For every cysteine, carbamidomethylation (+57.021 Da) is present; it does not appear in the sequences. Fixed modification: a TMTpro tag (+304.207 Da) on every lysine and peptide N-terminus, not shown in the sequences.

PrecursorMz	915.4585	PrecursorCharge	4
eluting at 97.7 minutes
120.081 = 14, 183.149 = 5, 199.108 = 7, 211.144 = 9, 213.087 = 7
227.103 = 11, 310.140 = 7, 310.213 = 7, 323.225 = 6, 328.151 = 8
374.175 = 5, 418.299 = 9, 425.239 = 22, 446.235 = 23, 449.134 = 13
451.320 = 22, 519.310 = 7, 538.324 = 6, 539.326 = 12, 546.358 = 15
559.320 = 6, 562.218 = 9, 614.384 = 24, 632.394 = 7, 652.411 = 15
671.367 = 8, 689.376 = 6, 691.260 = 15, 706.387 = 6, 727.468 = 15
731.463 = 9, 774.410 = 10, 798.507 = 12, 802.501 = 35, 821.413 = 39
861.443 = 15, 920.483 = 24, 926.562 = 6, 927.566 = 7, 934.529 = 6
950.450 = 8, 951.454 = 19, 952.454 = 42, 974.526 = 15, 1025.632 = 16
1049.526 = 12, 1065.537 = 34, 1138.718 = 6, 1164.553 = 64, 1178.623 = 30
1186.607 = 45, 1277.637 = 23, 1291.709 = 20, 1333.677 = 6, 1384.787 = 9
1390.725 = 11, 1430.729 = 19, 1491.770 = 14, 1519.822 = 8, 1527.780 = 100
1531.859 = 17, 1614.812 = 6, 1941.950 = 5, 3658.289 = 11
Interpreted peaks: 446.235 = y4 | 559.320 = y5 | 774.410 = y7 | 861.443 = y8 | 974.526 = y9 | 1186.607 = y11 | 1333.677 = y12 | 1430.729 = y13 | 1527.780 = y14 | 1614.812 = y15 | 1941.950 = y18 | 418.299 = b1 | 546.358 = b2 | 706.387 = b3 | 821.413 = b4 | 920.483 = b5 | 1049.526 = b6 | 1164.553 = b7 | 1277.637 = b8 | 1390.725 = b9 | 1491.770 = b10 | 183.149 = internal LP-CO | 199.108 = internal TP | 211.144 = internal LP | 213.087 = internal PD | 227.103 = internal PE | 310.140 = internal TPE-H2O | 328.151 = internal TPE | 120.081 = F immonium
Best hit: LQCDVEDIITPEPETSPPFPDLSSQLPSSR
Chance of being right: 0.99
Mass error: +0.1 ppm | Cleavages seen: 21 of 29 | Protein: Syntaxin binding protein 5L (Stxbp5l, D3ZU84) | Protein positions: 558-587 | Species: Rattus norvegicus | Precursor neutral mass: 3657.805 Da

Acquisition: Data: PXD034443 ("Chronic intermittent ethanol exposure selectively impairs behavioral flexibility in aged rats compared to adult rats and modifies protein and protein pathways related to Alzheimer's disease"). Taxon: Rattus norvegicus. The protease used was trypsin. The measurements were made on Q Exactive HF.